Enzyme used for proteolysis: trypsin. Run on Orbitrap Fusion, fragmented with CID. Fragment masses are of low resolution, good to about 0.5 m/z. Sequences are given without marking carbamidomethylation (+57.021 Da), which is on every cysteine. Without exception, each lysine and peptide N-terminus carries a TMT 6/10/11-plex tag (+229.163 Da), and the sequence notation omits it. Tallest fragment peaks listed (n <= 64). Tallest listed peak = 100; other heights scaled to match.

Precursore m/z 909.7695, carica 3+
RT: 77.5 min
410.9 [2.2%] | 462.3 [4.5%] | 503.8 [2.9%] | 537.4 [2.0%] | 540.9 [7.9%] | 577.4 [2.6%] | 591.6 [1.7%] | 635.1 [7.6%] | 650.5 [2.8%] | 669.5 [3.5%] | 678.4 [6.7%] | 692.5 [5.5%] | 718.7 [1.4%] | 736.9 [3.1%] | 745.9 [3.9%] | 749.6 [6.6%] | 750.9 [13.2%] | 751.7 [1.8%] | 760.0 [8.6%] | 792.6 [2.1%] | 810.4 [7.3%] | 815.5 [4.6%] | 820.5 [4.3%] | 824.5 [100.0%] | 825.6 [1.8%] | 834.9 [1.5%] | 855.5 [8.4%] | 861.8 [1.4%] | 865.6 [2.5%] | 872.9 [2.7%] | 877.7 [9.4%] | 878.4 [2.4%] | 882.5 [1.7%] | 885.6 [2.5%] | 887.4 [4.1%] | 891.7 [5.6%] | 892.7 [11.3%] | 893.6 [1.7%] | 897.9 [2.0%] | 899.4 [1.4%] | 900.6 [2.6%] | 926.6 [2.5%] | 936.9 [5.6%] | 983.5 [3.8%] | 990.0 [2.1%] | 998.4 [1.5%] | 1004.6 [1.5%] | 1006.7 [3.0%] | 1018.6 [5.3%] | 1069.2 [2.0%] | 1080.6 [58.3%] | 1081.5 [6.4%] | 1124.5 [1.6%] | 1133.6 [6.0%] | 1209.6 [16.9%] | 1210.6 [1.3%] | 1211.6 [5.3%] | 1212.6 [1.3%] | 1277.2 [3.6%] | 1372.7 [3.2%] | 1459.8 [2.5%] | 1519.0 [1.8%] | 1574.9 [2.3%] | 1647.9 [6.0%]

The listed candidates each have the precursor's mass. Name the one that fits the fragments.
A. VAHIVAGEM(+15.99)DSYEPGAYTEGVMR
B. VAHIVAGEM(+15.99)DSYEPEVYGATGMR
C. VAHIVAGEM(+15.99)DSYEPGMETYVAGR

Answer A: VAHIVAGEM(+15.99)DSYEPGAYTEGVMR.

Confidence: 0.99
Fragment assignments: 410.9 b6 2+; 462.3 y4; 537.4 b3; 540.9 y10 2+; 577.4 b9 2+; 635.1 b10 2+; 650.5 b4; 669.5 b11-H2O 2+; 692.5 y6; 749.6 b5; 750.9 b12-H2O 2+; 760.0 b12 2+; 792.6 a6; 815.5 b13-H2O 2+; 820.5 b6; 824.5 b13 2+; 855.5 y7; 872.9 b14 2+; 877.7 b7; 892.7 b15-H2O 2+; 926.6 y8; 936.9 b16 2+; 983.5 y9; 990.0 y18 2+; 1006.7 b8; 1018.6 b17 2+; 1069.2 b18 2+; 1080.6 y10; 1081.5 y10 13C; 1133.6 b19 2+; 1209.6 y11; 1210.6 y11 13C; 1211.6 b21 2+; 1277.2 b22 2+; 1372.7 y12; 1459.8 y13; 1574.9 y14; 1647.9 b13